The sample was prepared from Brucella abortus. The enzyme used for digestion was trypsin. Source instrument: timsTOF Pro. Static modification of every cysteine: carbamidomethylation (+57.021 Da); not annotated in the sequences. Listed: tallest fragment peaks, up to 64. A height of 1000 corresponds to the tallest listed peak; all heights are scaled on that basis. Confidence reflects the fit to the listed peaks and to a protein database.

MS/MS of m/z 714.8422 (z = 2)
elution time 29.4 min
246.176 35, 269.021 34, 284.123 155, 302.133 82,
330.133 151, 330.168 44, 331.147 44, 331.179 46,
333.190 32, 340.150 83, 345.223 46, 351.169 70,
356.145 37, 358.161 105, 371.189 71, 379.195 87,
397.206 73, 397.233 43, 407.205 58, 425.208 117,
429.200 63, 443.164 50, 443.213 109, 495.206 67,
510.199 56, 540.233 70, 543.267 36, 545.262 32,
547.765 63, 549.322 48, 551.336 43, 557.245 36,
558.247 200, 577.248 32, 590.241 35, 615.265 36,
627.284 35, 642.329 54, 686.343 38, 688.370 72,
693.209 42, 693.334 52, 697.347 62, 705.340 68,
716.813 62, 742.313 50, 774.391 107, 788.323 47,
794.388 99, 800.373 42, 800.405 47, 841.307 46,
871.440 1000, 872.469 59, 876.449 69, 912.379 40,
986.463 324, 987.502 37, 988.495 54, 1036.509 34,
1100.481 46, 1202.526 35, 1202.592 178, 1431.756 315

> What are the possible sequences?
EAELDPSPNFGPR
Reliability: 0.99
Not ruled out: none close

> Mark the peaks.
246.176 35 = ?, 269.021 34 = ?, 284.123 155 = ?, 302.133 82 = a(3),
330.133 151 = b(3), 330.168 44 = ?, 331.147 44 = ?, 331.179 46 = ?,
333.190 32 = ?, 340.150 83 = internal-ELD-18, 345.223 46 = ?, 351.169 70 = ?,
356.145 37 = ?, 358.161 105 = internal-ELD, 371.189 71 = ?, 379.195 87 = ?,
397.206 73 = ?, 397.233 43 = ?, 407.205 58 = ?, 425.208 117 = b(4)-18,
429.200 63 = internal-AELD, 443.164 50 = ?, 443.213 109 = b(4), 495.206 67 = ?,
510.199 56 = ?, 540.233 70 = b(5)-18, 543.267 36 = ?, 545.262 32 = ?,
547.765 63 = ?, 549.322 48 = ?, 551.336 43 = ?, 557.245 36 = ?,
558.247 200 = b(5), 577.248 32 = ?, 590.241 35 = ?, 615.265 36 = ?,
627.284 35 = ?, 642.329 54 = ?, 686.343 38 = ?, 688.370 72 = ?,
693.209 42 = ?, 693.334 52 = ?, 697.347 62 = ?, 705.340 68 = ?,
716.813 62 = ?, 742.313 50 = b(7), 774.391 107 = y(7), 788.323 47 = ?,
794.388 99 = ?, 800.373 42 = ?, 800.405 47 = ?, 841.307 46 = ?,
871.440 1000 = y(8), 872.469 59 = ?, 876.449 69 = ?, 912.379 40 = ?,
986.463 324 = y(9), 987.502 37 = ?, 988.495 54 = ?, 1036.509 34 = ?,
1100.481 46 = b(10), 1202.526 35 = ?, 1202.592 178 = ?, 1431.756 315 = ?

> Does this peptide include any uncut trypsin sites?
No.